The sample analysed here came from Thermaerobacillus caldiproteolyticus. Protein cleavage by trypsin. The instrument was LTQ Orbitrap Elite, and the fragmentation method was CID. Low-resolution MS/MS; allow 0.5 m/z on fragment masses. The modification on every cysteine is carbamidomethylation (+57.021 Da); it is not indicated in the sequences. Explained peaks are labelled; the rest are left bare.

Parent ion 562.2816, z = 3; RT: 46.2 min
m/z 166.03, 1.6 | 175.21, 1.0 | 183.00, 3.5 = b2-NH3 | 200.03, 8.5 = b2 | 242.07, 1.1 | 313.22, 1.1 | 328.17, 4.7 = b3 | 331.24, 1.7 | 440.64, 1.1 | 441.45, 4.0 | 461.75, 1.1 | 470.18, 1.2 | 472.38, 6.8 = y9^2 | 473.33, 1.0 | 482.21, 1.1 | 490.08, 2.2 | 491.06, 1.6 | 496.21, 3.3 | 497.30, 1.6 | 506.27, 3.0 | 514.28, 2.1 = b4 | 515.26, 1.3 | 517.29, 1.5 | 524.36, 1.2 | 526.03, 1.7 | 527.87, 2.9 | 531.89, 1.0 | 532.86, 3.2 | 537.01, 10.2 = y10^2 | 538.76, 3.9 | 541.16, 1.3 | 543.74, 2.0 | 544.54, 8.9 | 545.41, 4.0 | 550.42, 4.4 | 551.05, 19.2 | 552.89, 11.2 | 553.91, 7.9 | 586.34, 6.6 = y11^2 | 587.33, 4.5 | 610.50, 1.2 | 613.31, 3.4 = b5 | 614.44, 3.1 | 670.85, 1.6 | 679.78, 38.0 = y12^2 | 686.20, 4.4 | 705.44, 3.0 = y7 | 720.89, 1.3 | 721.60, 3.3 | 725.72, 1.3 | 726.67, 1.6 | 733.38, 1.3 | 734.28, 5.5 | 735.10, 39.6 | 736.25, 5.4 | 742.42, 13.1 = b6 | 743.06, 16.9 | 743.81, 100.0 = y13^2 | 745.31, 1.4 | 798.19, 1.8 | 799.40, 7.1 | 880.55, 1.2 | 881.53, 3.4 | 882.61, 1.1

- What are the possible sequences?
  AQQWVETHSTADIAK
Assignment confidence: 0.99
Also possible: n/a

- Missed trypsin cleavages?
  The peptide contains none.